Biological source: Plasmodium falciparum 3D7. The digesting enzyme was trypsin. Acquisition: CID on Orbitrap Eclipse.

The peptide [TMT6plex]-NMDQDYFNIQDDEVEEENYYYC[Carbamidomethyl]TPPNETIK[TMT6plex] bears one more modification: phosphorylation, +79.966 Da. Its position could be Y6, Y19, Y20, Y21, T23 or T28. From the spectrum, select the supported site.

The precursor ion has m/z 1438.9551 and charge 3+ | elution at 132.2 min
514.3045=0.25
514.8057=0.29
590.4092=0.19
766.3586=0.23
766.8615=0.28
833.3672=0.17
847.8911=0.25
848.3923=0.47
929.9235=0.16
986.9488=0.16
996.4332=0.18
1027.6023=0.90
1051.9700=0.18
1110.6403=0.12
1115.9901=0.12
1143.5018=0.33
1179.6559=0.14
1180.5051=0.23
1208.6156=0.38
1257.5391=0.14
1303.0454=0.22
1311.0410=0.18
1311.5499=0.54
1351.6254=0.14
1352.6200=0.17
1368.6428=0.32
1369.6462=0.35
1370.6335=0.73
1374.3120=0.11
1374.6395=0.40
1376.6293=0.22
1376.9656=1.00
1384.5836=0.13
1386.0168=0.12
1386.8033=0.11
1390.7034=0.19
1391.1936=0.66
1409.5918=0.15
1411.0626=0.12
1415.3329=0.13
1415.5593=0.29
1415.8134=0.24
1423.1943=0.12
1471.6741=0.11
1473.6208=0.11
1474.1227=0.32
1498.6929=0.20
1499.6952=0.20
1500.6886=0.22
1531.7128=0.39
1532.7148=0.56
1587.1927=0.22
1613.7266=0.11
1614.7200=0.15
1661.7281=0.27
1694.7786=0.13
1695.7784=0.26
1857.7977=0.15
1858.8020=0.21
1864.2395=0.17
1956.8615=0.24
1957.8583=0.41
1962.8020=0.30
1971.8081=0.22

Position of the modification: T23. Written out: [TMT6plex]-NMDQDYFNIQDDEVEEENYYYC[Carbamidomethyl]T[Phospho]PPNETIK[TMT6plex]. Checked against y8 at 1208.6156 and y9 at 1368.6428: T23 fits, no fit for Y21. Compatible with y8 at 1208.6156, y9 at 1368.6428 and y10 at 1531.7128: T23. Not compatible: Y20. The fragment evidence, y8 at 1208.6156, y9 at 1368.6428 and y10 at 1531.7128, agrees with T23 but not with Y19.

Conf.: very strong
Fragment annotation: y7^2+ = 514.3045; y7^2+ 13C = 514.8057; y3 = 590.4092; y10^2+ = 766.3586; y10^2+ 13C = 766.8615; b5 = 833.3672; y11^2+ = 847.8911; y11^2+ 13C = 848.3923; b6 = 996.4332; y7 = 1027.6023; y8-H3PO4 = 1110.6403; b7 = 1143.5018; y8 = 1208.6156; b8 = 1257.5391; y9-NH3 = 1351.6254; b9-H2O = 1352.6200; y9 = 1368.6428; y9 13C = 1369.6462; b9 = 1370.6335; b10 = 1498.6929; b10 13C = 1499.6952; b10 13C2 = 1500.6886; y10 = 1531.7128; y10 13C = 1532.7148; b11 = 1613.7266; b11 13C = 1614.7200; y11 = 1694.7786; y11 13C = 1695.7784; b13 = 1857.7977; b13 13C = 1858.8020; b14 = 1956.8615; b14 13C = 1957.8583